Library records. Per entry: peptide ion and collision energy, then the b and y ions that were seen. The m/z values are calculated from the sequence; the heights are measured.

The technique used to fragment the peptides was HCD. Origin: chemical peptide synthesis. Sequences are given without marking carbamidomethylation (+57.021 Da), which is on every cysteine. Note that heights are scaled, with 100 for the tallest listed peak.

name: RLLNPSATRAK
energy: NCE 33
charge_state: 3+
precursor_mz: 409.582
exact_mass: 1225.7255
moz: [147.113, 218.150, 238.153, 249.163, 270.192, 273.672, 365.714, 374.251, 383.277, 475.299, 497.319, 546.336, 633.368, 681.404, 730.421]
height: [7, 1, 1, 2, 18, 2, 12, 2, 29, 17, 100, 52, 46, 2, 16]
label: ["y(1)", "y(2)", "y(4)^2+", "b(4)^2+", "b(2)", "y(5)^2+", "y(7)^2+", "y(3)", "b(3)", "y(4)", "b(4)", "y(5)", "y(6)", "b(6)", "y(7)"]

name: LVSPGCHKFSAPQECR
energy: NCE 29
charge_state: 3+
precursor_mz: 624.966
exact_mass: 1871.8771
moz: [175.119, 213.160, 300.192, 335.150, 345.155, 380.674, 464.192, 561.772, 592.251, 592.798, 630.301, 689.304, 710.316, 738.827, 760.341, 787.354, 830.870, 847.373, 880.404, 994.441, 1122.536, 1184.588, 1259.595]
height: [3, 28, 8, 8, 20, 2, 3, 2, 3, 3, 7, 28, 5, 14, 7, 50, 100, 13, 11, 17, 6, 1, 2]
label: ["y(1)", "b(2)", "b(3)", "y(2)", "y(5)^2+", "y(6)^2+", "y(3)", "y(9)^2+", "y(4)", "b(11)^2+", "y(10)^2+", "y(5)", "y(11)^2+", "y(12)^2+", "y(6)", "y(13)^2+", "y(14)^2+", "y(7)", "y(15)^2+", "y(8)", "y(9)", "b(11)", "y(10)"]

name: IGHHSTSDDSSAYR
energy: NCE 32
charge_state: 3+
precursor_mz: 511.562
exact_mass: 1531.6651
moz: [171.113, 175.119, 223.119, 248.629, 266.635, 292.145, 308.172, 317.159, 338.182, 360.675, 409.219, 418.188, 445.231, 475.702, 496.251, 501.212, 519.218, 532.263, 544.728, 562.734, 583.283, 613.258, 633.310, 681.787, 698.310, 710.298, 720.342, 813.337, 835.369, 900.369, 950.396, 1001.417, 1037.428, 1088.449, 1225.508]
height: [6, 16, 1, 4, 3, 4, 9, 7, 27, 6, 54, 25, 14, 40, 100, 4, 10, 8, 6, 1, 88, 24, 5, 6, 55, 24, 3, 30, 8, 23, 10, 8, 2, 16, 5]
label: ["b(2)", "y(1)", "b(4)^2+", "y(4)^2+", "b(5)^2+", "y(5)^2+", "b(3)", "b(6)^2+", "y(2)", "b(7)^2+", "y(3)", "b(8)^2+", "b(4)", "b(9)^2+", "y(4)", "y(9)^2+", "b(10)^2+", "b(5)", "y(10)^2+", "b(11)^2+", "y(5)", "y(11)^2+", "b(6)", "y(12)^2+", "y(6)", "y(13)^2+", "b(7)", "y(7)", "b(8)", "y(8)", "b(9)", "y(9)", "b(10)", "y(10)", "y(11)"]

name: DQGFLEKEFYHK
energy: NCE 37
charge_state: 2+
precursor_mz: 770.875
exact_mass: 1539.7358
moz: [147.113, 244.093, 284.172, 301.114, 426.224, 447.235, 448.183, 547.287, 561.267, 594.303, 649.332, 690.309, 713.362, 723.346, 818.404, 851.441, 947.447, 980.484, 1093.568, 1240.636, 1257.579, 1297.658]
height: [18, 89, 59, 100, 2, 24, 18, 4, 5, 20, 7, 3, 3, 22, 2, 28, 23, 23, 21, 5, 3, 14]
label: ["y(1)", "b(2)", "y(2)", "b(3)", "y(6)^2+", "y(3)", "b(4)", "y(8)^2+", "b(5)", "y(4)", "y(10)^2+", "b(6)", "y(11)^2+", "y(5)", "b(7)", "y(6)", "b(8)", "y(7)", "y(8)", "y(9)", "b(10)", "y(10)"]

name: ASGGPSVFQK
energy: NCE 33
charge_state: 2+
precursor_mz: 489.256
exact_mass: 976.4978
moz: [147.113, 159.076, 216.098, 273.119, 275.171, 353.200, 381.711, 410.222, 422.240, 453.738, 521.308, 556.273, 608.340, 705.393, 762.414, 819.436, 831.400, 906.468]
height: [43, 56, 4, 15, 21, 97, 21, 4, 65, 6, 17, 1, 32, 68, 33, 100, 1, 20]
label: ["y(1)", "b(2)", "b(3)", "b(4)", "y(2)", "y(6)^2+", "y(7)^2+", "y(8)^2+", "y(3)", "y(9)^2+", "y(4)", "b(7)", "y(5)", "y(6)", "y(7)", "y(8)", "b(9)", "y(9)"]

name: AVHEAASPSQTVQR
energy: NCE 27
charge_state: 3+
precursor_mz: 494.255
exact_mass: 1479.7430
moz: [171.113, 175.119, 201.627, 252.150, 303.178, 308.172, 316.180, 333.664, 382.190, 402.246, 408.222, 425.706, 437.214, 451.738, 489.736, 503.294, 508.251, 540.259, 579.289, 631.352, 666.321, 718.384, 815.437, 850.405, 978.464]
height: [2, 13, 2, 5, 22, 14, 5, 6, 22, 39, 70, 13, 15, 6, 3, 100, 20, 7, 39, 56, 99, 39, 14, 7, 3]
label: ["b(2)", "y(1)", "y(3)^2+", "y(4)^2+", "y(2)", "b(3)", "y(5)^2+", "b(7)^2+", "b(8)^2+", "y(3)", "y(7)^2+", "b(9)^2+", "b(4)", "y(8)^2+", "b(10)^2+", "y(4)", "b(5)", "b(11)^2+", "b(6)", "y(5)", "b(7)", "y(6)", "y(7)", "b(9)", "b(10)"]

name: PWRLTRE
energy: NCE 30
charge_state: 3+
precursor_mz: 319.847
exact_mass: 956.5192
moz: [148.060, 277.166, 284.139, 304.162, 337.701, 405.209, 430.741, 518.293]
height: [2, 4, 2, 1, 7, 4, 100, 10]
label: ["y(1)", "b(4)^2+", "b(2)", "y(2)", "y(5)^2+", "y(3)", "y(6)^2+", "y(4)"]

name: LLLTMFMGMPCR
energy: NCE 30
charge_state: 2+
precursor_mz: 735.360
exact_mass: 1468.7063
moz: [175.119, 227.175, 340.259, 432.202, 441.307, 515.211, 563.243, 620.264, 622.276, 751.305, 898.373, 1029.414, 1130.461, 1243.545]
height: [6, 75, 12, 61, 10, 3, 15, 74, 3, 64, 100, 65, 89, 54]
label: ["y(1)", "b(2)", "b(3)", "y(3)", "b(4)", "y(8)^2+", "y(4)", "y(5)", "y(10)^2+", "y(6)", "y(7)", "y(8)", "y(9)", "y(10)"]

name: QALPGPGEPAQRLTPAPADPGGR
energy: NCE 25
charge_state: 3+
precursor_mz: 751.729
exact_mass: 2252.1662
moz: [200.103, 313.187, 335.169, 386.215, 419.214, 467.261, 669.331, 708.883, 750.378, 752.405, 837.421, 893.963, 922.474, 934.487, 971.000, 1027.542]
height: [14, 36, 2, 30, 3, 1, 2, 3, 2, 32, 8, 7, 6, 4, 100, 4]
label: ["b(2)", "b(3)", "y(7)^2+", "y(4)", "y(9)^2+", "b(5)", "y(7)", "b(14)^2+", "b(8)", "y(15)^2+", "y(9)", "y(18)^2+", "y(19)^2+", "b(19)^2+", "y(20)^2+", "y(21)^2+"]

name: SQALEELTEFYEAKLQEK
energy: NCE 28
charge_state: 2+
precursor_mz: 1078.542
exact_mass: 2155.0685
moz: [216.098, 276.155, 287.135, 400.219, 404.214, 517.298, 529.262, 645.393, 658.304, 716.430, 771.388, 845.473, 872.436, 878.936, 935.478, 970.996, 1001.479, 1008.536, 1148.547, 1155.604, 1284.647, 1385.695, 1498.779, 1627.821, 1756.864]
height: [56, 22, 100, 33, 22, 44, 33, 33, 44, 44, 33, 33, 22, 22, 33, 56, 22, 56, 11, 67, 56, 100, 44, 33, 11]
label: ["b(2)", "y(2)", "b(3)", "b(4)", "y(3)", "y(4)", "b(5)", "y(5)", "b(6)", "y(6)", "b(7)", "y(7)", "b(8)", "y(14)^2+", "y(15)^2+", "y(16)^2+", "b(9)", "y(8)", "b(10)", "y(9)", "y(10)", "y(11)", "y(12)", "y(13)", "y(14)"]

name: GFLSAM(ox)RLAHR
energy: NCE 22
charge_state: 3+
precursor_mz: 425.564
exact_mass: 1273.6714
moz: [175.119, 205.097, 318.181, 400.221, 435.740, 479.256, 535.798]
height: [2, 14, 4, 2, 9, 71, 100]
label: ["y(1)", "b(2)", "b(3)", "y(6)^2+", "y(7)^2+", "y(8)^2+", "y(9)^2+"]

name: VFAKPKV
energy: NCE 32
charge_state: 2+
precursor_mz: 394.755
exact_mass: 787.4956
moz: [118.086, 246.181, 247.144, 271.687, 318.181, 343.234, 345.221, 471.329, 542.366, 671.424, 689.434]
height: [5, 10, 11, 2, 2, 100, 17, 15, 39, 2, 41]
label: ["y(1)", "y(2)", "b(2)", "y(5)^2+", "b(3)", "y(3)", "y(6)^2+", "y(4)", "y(5)", "b(6)", "y(6)"]

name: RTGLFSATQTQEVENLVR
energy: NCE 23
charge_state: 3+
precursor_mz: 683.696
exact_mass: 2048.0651
moz: [175.119, 274.187, 365.216, 367.203, 387.271, 417.727, 428.262, 481.756, 493.767, 501.314, 532.280, 544.291, 575.330, 596.309, 608.320, 630.357, 658.844, 660.831, 662.362, 710.365, 729.425, 733.399, 774.886, 831.908, 834.447, 858.468, 888.450, 937.984, 962.505, 986.527, 1063.553, 1087.574, 1191.612, 1215.633, 1316.680, 1320.654]
height: [32, 32, 2, 5, 11, 27, 9, 11, 12, 30, 54, 25, 21, 23, 9, 84, 7, 71, 16, 20, 88, 55, 12, 9, 39, 100, 30, 9, 54, 55, 25, 48, 9, 9, 2, 5]
label: ["y(1)", "y(2)", "y(6)^2+", "b(7)^2+", "y(3)", "b(8)^2+", "b(4)", "b(9)^2+", "y(8)^2+", "y(4)", "b(10)^2+", "y(9)^2+", "b(5)", "b(11)^2+", "y(10)^2+", "y(5)", "y(11)^2+", "b(12)^2+", "b(6)", "b(13)^2+", "y(6)", "b(7)", "b(14)^2+", "b(15)^2+", "b(8)", "y(7)", "b(16)^2+", "b(17)^2+", "b(9)", "y(8)", "b(10)", "y(9)", "b(11)", "y(10)", "y(11)", "b(12)"]

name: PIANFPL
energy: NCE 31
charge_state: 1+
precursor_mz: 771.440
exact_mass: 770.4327
moz: [211.144, 229.155, 282.181, 376.223, 396.224, 543.293]
height: [36, 77, 33, 23, 100, 68]
label: ["b(2)", "y(2)", "b(3)", "y(3)", "b(4)", "b(5)"]